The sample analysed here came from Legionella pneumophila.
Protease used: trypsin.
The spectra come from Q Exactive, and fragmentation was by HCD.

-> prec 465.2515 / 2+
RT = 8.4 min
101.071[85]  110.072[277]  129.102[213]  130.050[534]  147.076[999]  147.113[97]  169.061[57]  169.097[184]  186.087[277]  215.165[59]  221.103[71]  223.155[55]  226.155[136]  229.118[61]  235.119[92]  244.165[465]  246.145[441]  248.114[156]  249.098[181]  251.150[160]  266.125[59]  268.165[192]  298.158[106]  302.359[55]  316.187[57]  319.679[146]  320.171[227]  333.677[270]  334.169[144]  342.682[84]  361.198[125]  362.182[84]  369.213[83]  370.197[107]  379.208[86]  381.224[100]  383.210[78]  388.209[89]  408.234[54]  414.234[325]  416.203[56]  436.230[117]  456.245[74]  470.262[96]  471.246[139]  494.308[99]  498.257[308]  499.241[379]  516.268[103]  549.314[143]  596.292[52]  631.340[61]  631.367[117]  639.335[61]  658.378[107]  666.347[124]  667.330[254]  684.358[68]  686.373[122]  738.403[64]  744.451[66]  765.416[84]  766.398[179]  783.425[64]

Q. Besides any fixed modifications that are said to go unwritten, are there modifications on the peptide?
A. No, none to report.

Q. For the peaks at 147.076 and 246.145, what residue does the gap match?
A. Spacing 99.069 -> valine (V), residue mass 99.068.

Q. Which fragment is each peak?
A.
147.076: y_1+
246.145: y_2+
414.234: y_4+
266.125: b_2+
379.208: b_3+
516.268: b_4+
684.358: b_6+
342.682: b_6++
783.425: b_7+
130.050: y_1-NH3+
229.118: y_2-NH3+
248.114: b_2-H2O+
249.098: b_2-NH3+
361.198: b_3-H2O+
362.182: b_3-NH3+
498.257: b_4-H2O+
499.241: b_4-NH3+
596.292: b_5-NH3+
298.158: b_5-H2O++
666.347: b_6-H2O+
667.330: b_6-NH3+
333.677: b_6-H2O++
334.169: b_6-NH3++
765.416: b_7-H2O+
766.398: b_7-NH3+
383.210: b_7-H2O++
101.071: a_1+
456.245: prec-H2O++
169.097: int PA
223.155: int HI-CO
235.119: int HP
251.150: int HI
268.165: int PAV
388.209: int HIH
110.072: imm H

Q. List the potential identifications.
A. QHIHPAVQ
Assignment confidence: 98%

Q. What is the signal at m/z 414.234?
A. At m/z 414.234 the ion is y_4+, which denotes the last 4 residues (PAVQ), charge 1+.

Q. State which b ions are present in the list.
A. b2, b3, b4, b6 and b7.